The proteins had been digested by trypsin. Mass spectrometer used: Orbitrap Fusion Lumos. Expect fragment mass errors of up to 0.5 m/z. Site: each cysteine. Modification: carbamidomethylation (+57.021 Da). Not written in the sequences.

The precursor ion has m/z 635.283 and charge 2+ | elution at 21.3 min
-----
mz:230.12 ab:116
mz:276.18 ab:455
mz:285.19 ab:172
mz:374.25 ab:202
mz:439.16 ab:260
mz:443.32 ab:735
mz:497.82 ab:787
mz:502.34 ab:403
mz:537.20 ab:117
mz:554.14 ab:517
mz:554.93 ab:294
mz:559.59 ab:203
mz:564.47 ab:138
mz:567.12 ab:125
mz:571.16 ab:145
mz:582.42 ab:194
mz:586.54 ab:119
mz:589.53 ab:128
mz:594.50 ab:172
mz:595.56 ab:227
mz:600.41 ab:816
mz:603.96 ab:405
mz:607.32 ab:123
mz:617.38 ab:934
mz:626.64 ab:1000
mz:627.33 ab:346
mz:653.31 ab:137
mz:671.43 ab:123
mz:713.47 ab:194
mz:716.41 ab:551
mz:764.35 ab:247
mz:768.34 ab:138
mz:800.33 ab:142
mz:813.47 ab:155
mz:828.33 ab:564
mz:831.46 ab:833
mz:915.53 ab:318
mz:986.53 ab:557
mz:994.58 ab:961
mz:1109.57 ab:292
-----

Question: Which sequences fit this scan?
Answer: CDYDVDKAQR (very likely)

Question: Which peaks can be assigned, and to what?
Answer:
b2: 276.18
y2-H2O: 285.19
y3: 374.25
b3: 439.16
y8^2+: 497.82
y4: 502.34
b4-NH3: 537.20
b4: 554.14
y5: 617.38
p-H2O^2+: 626.64
b5: 653.31
y6: 716.41
b6: 768.34
y7-H2O: 813.47
y7: 831.46
y8: 994.58
y9: 1109.57